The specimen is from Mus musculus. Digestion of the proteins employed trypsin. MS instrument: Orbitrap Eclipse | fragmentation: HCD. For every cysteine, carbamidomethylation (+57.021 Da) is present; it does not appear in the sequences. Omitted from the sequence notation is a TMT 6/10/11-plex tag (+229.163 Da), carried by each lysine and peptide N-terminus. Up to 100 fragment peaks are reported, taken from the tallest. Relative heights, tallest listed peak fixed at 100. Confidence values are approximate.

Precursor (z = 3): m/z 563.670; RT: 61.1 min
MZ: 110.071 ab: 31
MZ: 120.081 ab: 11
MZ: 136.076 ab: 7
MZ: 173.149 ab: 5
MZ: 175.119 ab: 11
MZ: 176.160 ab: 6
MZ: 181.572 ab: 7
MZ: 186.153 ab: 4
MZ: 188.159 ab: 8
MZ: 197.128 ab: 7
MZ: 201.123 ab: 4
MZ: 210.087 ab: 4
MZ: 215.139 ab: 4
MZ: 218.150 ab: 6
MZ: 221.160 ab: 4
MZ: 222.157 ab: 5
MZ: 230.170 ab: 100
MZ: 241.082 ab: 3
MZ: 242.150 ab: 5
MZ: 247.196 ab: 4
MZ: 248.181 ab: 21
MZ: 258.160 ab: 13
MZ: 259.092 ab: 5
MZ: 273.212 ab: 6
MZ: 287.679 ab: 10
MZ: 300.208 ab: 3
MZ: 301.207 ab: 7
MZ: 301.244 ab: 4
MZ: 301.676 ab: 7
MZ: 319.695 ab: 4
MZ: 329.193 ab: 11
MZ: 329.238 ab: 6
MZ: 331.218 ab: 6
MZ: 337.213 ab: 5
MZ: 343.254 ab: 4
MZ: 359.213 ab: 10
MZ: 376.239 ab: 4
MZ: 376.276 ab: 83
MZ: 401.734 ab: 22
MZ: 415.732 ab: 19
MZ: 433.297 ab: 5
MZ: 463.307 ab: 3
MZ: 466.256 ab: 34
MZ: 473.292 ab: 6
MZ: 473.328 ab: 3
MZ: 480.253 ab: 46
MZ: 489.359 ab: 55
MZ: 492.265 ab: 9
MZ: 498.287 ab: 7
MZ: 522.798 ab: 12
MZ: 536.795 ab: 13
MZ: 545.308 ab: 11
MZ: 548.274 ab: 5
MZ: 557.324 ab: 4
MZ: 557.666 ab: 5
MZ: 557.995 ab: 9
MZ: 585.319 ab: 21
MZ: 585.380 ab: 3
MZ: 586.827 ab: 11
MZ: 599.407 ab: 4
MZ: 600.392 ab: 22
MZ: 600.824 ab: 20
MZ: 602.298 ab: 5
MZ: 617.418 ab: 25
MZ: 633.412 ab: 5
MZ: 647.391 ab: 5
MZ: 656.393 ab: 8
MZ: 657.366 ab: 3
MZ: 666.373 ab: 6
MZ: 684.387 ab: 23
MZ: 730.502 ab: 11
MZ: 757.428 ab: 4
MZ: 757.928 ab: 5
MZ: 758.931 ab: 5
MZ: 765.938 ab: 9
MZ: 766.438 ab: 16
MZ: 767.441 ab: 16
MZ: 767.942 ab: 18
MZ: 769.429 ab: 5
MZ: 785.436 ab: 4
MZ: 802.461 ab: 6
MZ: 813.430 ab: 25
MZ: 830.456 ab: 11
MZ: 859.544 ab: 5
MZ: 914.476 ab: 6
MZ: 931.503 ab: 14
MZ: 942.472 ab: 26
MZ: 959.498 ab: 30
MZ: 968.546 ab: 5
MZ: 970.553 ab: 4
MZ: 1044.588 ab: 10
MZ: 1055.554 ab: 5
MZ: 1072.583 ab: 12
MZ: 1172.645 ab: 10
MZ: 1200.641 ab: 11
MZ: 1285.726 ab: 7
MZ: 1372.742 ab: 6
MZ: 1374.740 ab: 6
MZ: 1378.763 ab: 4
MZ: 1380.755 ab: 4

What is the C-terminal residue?
K, lysine.

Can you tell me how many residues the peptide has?
It has 10 residues.

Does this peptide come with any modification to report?
No modifications to list.

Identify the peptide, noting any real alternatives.
1) ERSVEELQLK, 0.99

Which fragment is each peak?
y(1) (376.276) | y(2) (489.359) | y(3) (617.418) | y(4) (730.502) | y(5) (859.544) | b(1) (359.213) | b(2)++ (258.160) | b(3)++ (301.676) | b(5) (830.456) | b(5)++ (415.732) | b(6) (959.498) | b(6)++ (480.253) | b(7) (1072.583) | b(7)++ (536.795) | b(8) (1200.641) | b(8)++ (600.824) | b(9)++ (657.366) | y(3)-H2O (599.407) | y(3)-NH3 (600.392) | b(2)-NH3 (498.287) | b(3)-NH3 (585.319) | b(4)-NH3 (684.387) | b(5)-NH3 (813.430) | b(6)-NH3 (942.472) | b(7)-NH3 (1055.554) | a(1) (331.218) | a(5) (802.461) | a(6) (931.503) | a(7) (1044.588) | a(8) (1172.645) | p-H2O+++ (557.666) | p-NH3+++ (557.995) | EE-H2O internal (241.082) | LQ internal (242.150) | EE internal (259.092) | tag ion (230.170)